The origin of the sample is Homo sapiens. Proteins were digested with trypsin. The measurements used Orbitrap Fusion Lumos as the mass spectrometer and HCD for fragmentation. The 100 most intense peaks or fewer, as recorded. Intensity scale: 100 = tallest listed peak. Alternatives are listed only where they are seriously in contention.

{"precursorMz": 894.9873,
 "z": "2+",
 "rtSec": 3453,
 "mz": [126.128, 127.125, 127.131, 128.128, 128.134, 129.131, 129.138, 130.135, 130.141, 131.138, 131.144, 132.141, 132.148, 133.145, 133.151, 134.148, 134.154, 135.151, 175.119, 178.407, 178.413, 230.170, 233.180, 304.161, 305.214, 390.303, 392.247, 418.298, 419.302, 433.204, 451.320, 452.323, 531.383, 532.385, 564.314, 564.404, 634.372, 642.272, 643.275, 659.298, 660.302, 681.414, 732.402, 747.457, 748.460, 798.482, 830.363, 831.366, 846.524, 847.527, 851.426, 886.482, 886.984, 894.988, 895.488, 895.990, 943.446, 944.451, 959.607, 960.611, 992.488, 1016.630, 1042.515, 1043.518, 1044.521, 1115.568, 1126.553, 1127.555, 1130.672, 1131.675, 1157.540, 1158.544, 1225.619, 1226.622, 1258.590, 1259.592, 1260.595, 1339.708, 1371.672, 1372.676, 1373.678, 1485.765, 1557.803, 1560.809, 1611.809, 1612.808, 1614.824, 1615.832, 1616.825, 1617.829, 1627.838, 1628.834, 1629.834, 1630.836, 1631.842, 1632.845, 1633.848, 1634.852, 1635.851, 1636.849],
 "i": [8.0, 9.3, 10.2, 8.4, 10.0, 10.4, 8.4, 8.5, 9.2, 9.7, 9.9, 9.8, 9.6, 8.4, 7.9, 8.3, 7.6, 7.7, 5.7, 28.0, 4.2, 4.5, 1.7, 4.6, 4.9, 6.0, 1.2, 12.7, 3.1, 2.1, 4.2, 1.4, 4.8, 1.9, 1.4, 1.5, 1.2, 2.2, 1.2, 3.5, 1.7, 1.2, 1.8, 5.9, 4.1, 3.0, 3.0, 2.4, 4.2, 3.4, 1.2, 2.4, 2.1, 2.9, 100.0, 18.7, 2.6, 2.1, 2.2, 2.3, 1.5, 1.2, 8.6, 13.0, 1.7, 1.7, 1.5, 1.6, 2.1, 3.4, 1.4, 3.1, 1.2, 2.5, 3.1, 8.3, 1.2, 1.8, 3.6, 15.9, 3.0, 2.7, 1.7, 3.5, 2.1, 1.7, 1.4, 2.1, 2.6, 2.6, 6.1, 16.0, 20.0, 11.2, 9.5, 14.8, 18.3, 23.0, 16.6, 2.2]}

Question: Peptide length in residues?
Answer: The peptide is 13 residues long.

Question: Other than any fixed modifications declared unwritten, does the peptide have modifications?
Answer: Modified: yes (a TMTpro tag on the N-terminus).

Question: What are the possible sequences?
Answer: {"[+304.2071]-IITDVIGNPEEER": "99%"}

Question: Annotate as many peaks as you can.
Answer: y1 = 175.12 | y2 = 304.16 | y3 = 433.20 | y5 = 659.30 | y7 = 830.36 | y8 = 943.45 | y9 = 1042.52 | y10 = 1157.54 | y11 = 1258.59 | y12 = 1371.67 | b1 = 418.30 | b2 = 531.38 | b4 = 747.46 | b5 = 846.52 | b6 = 959.61 | b7 = 1016.63 | b8 = 1130.67 | y5-NH3 = 642.27 | a1 = 390.30 | precursor++ = 894.99 | intact tag = 305.21 | reporter = 126.13 | reporter = 127.13 | reporter = 127.13 | reporter = 128.13 | reporter = 128.13 | reporter = 129.13 | reporter = 129.14 | reporter = 130.14 | reporter = 130.14 | reporter = 131.14 | reporter = 131.14 | reporter = 132.14 | reporter = 132.15 | reporter = 133.15 | reporter = 133.15 | reporter = 134.15 | reporter = 134.15 | reporter = 135.15 | b1 isotope = 419.30 | b2 isotope = 532.39 | y5-NH3 isotope = 643.28 | y5 isotope = 660.30 | b4 isotope = 748.46 | y7 isotope = 831.37 | b5 isotope = 847.53 | y8 isotope = 944.45 | b6 isotope = 960.61

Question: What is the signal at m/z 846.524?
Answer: The peak at m/z 846.524 belongs to b5, i.e. the first 5 residues (IITDV), charge 1+.

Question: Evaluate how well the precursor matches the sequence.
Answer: The calculated value is m/z 894.9868, and the resulting error is +0.6 ppm.